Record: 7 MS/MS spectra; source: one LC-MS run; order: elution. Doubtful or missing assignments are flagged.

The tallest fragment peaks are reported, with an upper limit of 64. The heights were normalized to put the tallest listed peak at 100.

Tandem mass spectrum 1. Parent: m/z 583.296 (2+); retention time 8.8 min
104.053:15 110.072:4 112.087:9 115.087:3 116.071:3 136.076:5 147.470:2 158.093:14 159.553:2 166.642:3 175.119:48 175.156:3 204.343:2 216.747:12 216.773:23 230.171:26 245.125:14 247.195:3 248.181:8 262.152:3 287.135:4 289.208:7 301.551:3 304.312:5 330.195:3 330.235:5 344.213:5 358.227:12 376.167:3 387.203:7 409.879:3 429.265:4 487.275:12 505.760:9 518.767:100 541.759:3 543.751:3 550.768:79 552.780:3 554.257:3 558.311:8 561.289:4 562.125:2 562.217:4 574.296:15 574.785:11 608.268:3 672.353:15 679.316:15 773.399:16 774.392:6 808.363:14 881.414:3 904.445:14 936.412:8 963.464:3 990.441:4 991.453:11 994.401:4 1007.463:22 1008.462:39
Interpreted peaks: y1 at 175.119, y2 at 262.152, y6 at 679.316, y7 at 808.363, b1 at 358.227, b2 at 487.275, b3 at 558.311, b4 at 672.353, b5 at 773.399, b6 at 904.445, y1-NH3 at 158.093, y2-NH3 at 245.125, y3-NH3 at 376.167, a1 at 330.235, p-H2O++ at 574.296, p-NH3++ at 574.785, ANT internal at 287.135, imm M at 104.053, imm R-NH3 at 112.087, whole tag at 230.171
Putative IDs:
  [+229.1629]-QEANTMSR (90%)
PTMs: a TMT 6/10/11-plex tag on the N-terminus; Formula: C43[13C]4H81N14[15N]O17S; Explained intensity: 39%

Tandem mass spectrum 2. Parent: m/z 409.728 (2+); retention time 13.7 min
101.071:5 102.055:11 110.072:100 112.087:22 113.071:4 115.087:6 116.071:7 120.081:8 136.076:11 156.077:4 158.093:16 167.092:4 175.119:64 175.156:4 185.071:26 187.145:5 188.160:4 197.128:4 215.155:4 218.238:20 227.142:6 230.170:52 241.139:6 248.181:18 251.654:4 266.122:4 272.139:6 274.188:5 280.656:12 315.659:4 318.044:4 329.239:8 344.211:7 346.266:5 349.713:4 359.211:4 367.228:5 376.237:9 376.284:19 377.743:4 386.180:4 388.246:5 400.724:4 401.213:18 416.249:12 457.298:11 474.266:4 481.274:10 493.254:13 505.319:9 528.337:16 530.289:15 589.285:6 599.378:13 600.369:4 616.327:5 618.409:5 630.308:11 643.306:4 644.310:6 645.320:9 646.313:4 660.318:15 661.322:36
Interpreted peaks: no assignments
Putative IDs: unknown

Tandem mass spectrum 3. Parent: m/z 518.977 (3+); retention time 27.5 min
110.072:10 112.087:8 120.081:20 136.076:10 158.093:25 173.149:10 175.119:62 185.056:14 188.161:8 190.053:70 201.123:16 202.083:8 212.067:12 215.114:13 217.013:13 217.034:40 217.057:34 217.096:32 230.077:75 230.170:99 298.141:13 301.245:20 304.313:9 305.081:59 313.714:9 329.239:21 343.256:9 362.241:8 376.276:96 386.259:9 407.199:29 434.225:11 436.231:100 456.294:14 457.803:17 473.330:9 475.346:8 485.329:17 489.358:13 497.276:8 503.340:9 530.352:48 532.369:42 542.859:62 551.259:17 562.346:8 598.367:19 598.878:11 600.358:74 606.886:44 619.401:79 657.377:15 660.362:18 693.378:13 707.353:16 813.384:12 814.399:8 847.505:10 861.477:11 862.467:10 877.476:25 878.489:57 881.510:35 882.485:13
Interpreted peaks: y1 at 376.276, y2 at 489.358, y3++ at 313.714, y4++ at 362.241, b1 at 329.239, b2 at 386.259, a1 at 301.245, imm H at 110.072, whole tag at 230.170
Putative IDs:
  [+229.1629]-VGM[+15.9949]EVAPHLK[+229.1629] (45%)

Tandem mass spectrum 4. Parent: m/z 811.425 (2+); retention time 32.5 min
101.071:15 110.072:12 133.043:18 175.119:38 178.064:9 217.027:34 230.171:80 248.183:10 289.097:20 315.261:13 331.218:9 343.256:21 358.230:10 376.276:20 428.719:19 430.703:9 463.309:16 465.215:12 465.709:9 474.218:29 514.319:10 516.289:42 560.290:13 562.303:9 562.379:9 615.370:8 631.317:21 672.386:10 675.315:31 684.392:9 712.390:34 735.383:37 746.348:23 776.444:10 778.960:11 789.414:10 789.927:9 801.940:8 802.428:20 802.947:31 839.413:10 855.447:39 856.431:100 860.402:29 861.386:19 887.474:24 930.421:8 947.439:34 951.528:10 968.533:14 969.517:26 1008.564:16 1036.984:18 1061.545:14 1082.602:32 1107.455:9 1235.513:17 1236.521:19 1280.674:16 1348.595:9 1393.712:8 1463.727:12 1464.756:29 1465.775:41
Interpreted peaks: y1 at 175.119, y7 at 735.383, b1 at 331.218, b4 at 562.303, b7 at 887.474, y5-NH3 at 560.290, p-H2O++ at 802.428, whole tag at 230.171
Putative IDs:
  [+229.1629]-TSGSLPDTGSAMLR (55%)

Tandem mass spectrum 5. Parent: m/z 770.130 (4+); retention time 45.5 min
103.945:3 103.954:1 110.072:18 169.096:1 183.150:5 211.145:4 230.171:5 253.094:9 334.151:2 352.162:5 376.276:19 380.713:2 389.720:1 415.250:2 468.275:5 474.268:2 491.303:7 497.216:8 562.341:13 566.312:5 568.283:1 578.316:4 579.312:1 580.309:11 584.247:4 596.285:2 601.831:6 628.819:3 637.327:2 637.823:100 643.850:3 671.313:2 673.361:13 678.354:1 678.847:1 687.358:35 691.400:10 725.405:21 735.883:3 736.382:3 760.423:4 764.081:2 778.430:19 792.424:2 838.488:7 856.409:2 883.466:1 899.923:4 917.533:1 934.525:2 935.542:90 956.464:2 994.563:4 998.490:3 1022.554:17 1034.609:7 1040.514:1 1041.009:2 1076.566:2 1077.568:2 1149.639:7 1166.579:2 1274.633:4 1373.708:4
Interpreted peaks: y4 at 474.268, y16++ at 856.409, y17++ at 899.923, y18++ at 956.464, y20++ at 1040.514, b3 at 671.313, b5 at 883.466, b6 at 998.490, b8 at 1166.579, whole tag at 230.171, y20++ 13C at 1041.009
Putative IDs:
  [+229.1629]-YMM[+15.9949]IVDPAISSSGPAGSYRPYDEGLR (50%)
  [+229.1629]-YM[+15.9949]MIVDPAISSSGPAGSYRPYDEGLR (40%)
Further peaks fit a co-eluting peptide: [+229.1629]-GQYISPFHDVPIYADK[+229.1629], 3+, precursor 770.09. Ions: y1 at 376.276, b2 at 415.250, y2 at 491.303, y3 at 562.341, b3 at 578.316, b4 at 691.400, y4 at 725.405, b5 at 778.430, y5 at 838.488, y6 at 935.542, b7 at 1022.554, y7 at 1034.609, y8 at 1149.639, b9 at 1274.633, b10 at 1373.708

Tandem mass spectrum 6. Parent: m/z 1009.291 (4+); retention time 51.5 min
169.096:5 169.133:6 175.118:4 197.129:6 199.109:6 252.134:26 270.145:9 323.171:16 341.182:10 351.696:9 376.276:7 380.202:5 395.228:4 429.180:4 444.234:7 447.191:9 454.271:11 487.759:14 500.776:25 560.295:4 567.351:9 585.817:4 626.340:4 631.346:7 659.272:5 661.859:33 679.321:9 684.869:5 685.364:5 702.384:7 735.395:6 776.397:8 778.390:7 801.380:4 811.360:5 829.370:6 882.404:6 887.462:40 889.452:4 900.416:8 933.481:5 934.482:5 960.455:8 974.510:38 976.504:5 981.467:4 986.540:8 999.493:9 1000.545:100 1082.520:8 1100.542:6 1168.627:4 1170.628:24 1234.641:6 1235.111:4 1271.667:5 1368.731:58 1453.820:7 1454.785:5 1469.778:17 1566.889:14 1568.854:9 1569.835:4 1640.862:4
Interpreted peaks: y1 at 175.118, y6 at 679.321, y7 at 778.390, y9 at 974.510, y9++ at 487.759, y11 at 1170.628, y11++ at 585.817, y12 at 1271.667, y13 at 1368.731, y13++ at 684.869, y14 at 1469.778, y14++ at 735.395, y15 at 1568.854, y24++ at 1234.641, b4 at 631.346, b5 at 702.384, b7 at 887.462, b8 at 1000.545, b10 at 1168.627, b13 at 1453.820, b14 at 1566.889, b5-NH3 at 685.364, PA internal at 169.096, PV-CO internal at 169.133, PV internal at 197.129, PT internal at 199.109, PAT-H2O internal at 252.134, PAT internal at 270.145, PATA internal at 341.182, PTPV internal at 395.228, PTM[+15.9949]T internal at 447.191, PATALL internal at 567.351, PTM[+15.9949]TPD internal at 659.272
Putative IDs:
  [+229.1629]-AMQAAGQIPATALLPTM[+15.9949]TPDGLAVTPTPVPVVGSQMTR (90%)
PTMs: a TMT 6/10/11-plex tag on the N-terminus and oxidation on M17; Formula: C173[13C]4H298N45[15N]O54S3; Explained intensity: 67%

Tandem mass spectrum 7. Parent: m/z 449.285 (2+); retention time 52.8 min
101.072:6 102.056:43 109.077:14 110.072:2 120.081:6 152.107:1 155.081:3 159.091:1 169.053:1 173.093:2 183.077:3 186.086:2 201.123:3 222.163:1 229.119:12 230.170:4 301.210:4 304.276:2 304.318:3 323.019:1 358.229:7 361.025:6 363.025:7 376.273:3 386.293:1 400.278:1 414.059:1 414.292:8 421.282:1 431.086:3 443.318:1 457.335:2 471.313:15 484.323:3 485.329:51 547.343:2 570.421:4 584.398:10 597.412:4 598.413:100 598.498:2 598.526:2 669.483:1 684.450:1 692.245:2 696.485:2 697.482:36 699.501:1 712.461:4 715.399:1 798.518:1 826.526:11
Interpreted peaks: no assignments
Putative IDs: no reliable match

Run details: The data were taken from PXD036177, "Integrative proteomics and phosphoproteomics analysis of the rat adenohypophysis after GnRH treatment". The biological source of the sample is Rattus norvegicus. Sample details: material: adenohypophysis; multiplexed conditions: negative control and GnRH (gonadorelin) treated. The digest was prepared with trypsin. Note that the data were acquired on Q Exactive HF with HCD fragmentation.